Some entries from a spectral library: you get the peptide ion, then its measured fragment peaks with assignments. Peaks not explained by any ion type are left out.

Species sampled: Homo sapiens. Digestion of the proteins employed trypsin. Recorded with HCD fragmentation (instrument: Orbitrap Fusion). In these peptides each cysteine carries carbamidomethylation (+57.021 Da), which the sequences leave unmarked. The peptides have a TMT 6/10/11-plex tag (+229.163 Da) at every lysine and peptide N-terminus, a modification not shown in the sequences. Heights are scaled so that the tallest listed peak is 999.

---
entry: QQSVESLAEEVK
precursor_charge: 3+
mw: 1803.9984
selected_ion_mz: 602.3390
mz: [376.275, 230.170, 475.343, 870.449, 888.460, 801.427, 672.387, 573.318, 733.429, 604.385, 804.464, 555.307, 486.286, 358.228, 201.086, 173.092, 173.128, 586.379, 183.113, 201.125, 860.471, 654.374, 185.129, 1072.590]
y: [999, 630, 587, 537, 501, 463, 420, 403, 355, 354, 267, 174, 167, 147, 142, 103, 101, 74, 69, 65, 57, 51, 45, 42]
assignment: ["y1", "tag ion", "y2", "b6-18", "b6", "b5", "b4", "b3", "y4", "y3", "y5", "b3-18", "b2", "b1", "AE internal", "AE-28 internal", "SL-28 internal", "y3-18", "SL-18 internal", "SL internal", "a6", "b4-18", "LA internal", "b8"]
Conf.: 0.99

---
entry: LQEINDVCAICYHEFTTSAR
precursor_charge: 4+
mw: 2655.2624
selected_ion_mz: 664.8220
mz: [230.170, 136.075, 120.080, 600.355, 942.506, 471.310, 1271.533, 811.396, 1111.518, 948.456, 713.435, 343.253, 682.350, 133.043, 572.363, 175.119, 345.158, 158.092]
y: [999, 754, 546, 526, 251, 230, 223, 193, 174, 165, 136, 135, 128, 128, 123, 112, 101, 69]
assignment: ["tag ion", "Y immonium", "F immonium", "b3", "b6", "b2", "y10", "y7", "y9", "y8", "b4", "b1", "y6", "C(cam) immonium", "a3", "y1", "CAI internal", "y1-17"]
Conf.: 0.99

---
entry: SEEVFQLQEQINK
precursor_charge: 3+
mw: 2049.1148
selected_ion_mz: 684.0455
mz: [674.354, 230.170, 120.080, 490.317, 376.275, 949.478, 575.286, 821.421, 603.401, 276.134, 731.462, 646.363, 242.148, 258.107, 714.433, 547.295, 446.244, 1062.566, 921.485, 473.294, 240.098, 793.422, 988.562, 842.496, 971.535, 418.250, 317.202]
y: [999, 846, 836, 723, 664, 522, 516, 491, 326, 181, 154, 137, 122, 118, 108, 100, 99, 94, 91, 86, 83, 83, 78, 69, 64, 52, 51]
assignment: ["b4", "tag ion", "F immonium", "y2", "y1", "b6", "b3", "b5", "y3", "FQ internal", "y4", "a4", "QL internal", "QE internal", "y4-17", "a3", "b2", "b7", "a6", "y2-17", "QE-18 internal", "a5", "y6", "y5-18", "y6-17", "a2", "b1"]
Conf.: 0.99

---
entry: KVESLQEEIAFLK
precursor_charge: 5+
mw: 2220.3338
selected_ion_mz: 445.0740
mz: [120.080, 376.275, 701.401, 451.788, 489.358, 636.882, 572.360, 508.329, 408.270, 230.168, 636.424, 442.785, 692.891, 259.091, 707.467, 241.081, 692.392, 757.946, 294.218, 343.752, 628.363, 231.097, 387.151, 245.181]
y: [999, 888, 717, 474, 415, 369, 366, 350, 276, 179, 144, 143, 122, 121, 113, 106, 60, 54, 53, 52, 51, 47, 25, 23]
assignment: ["F immonium", "y1", "b8^2", "b4^2", "y2", "b7^2", "b6^2", "b5^2", "b3^2", "tag ion", "y3", "b4-18^2", "b8-17^2", "EE internal", "y4", "EE-18 internal", "b8-18^2", "b9^2", "b1^2", "b2^2", "b7-17^2", "EE-28 internal", "QEE internal", "y2^2"]
Conf.: 0.99